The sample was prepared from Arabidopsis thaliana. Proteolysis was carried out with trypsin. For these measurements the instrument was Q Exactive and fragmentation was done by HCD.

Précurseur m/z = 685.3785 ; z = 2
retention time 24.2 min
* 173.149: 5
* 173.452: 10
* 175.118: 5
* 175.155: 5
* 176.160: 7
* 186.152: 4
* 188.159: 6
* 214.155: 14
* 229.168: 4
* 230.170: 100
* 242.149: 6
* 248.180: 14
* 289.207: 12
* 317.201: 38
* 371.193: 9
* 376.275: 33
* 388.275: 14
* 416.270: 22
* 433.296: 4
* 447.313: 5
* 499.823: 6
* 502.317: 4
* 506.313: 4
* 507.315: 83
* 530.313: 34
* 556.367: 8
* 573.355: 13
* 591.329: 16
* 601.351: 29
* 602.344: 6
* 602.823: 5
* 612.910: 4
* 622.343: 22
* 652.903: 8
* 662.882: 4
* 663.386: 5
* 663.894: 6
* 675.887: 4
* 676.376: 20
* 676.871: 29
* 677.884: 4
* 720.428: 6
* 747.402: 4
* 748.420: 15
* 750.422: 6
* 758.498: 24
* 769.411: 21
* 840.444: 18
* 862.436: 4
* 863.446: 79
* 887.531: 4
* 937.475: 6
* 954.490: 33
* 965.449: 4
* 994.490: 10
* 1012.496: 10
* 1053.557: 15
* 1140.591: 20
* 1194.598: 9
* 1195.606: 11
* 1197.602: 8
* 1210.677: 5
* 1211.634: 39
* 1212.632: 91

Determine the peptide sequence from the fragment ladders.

The precursor at m/z 685.3785, charge 2+, has a neutral mass of 1368.742 Da.

y series, read from the C-terminus, beginning at water plus a proton (19.018):
y1 376.275: +357.257 = K(+229.16)
y2 507.315: +131.040 = M
y3 622.343: +115.028 = D
y4 769.411: +147.068 = F
y5 840.444: +71.033 = A
y6 954.490: +114.046 = N
y7 1053.557: +99.067 = V
What is left from the last y ion to MH+: 316.19 = S with the terminal +229.16

b ladder, read from the N-terminal end, beginning with a proton (1.007):
b1 317.201: +316.194 = S with the terminal +229.16
b2 416.270: +99.069 = V
b3 530.313: +114.043 = N
b4 601.351: +71.038 = A
b5 748.420: +147.069 = F
b6 863.446: +115.026 = D
b7 994.490: +131.044 = M
Between the last b ion and the whole peptide (MH+ - H2O): 357.25 = K(+229.16)

We match the spectrum to [+229.1629]-SVNAFDMK[+229.1629], calculated mass 1368.748 Da.

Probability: 99%
Assignments:
230.170  cleaved tag
289.207  a1
317.201  b1
376.275  y1
388.275  a2
416.270  b2
502.317  a3
507.315  y2
530.313  b3
573.355  a4
601.351  b4
622.343  y3
676.376  prec-H2O++
676.871  prec-NH3++
720.428  a5
748.420  b5
769.411  y4
840.444  y5
863.446  b6
954.490  y6
994.490  b7
1053.557  y7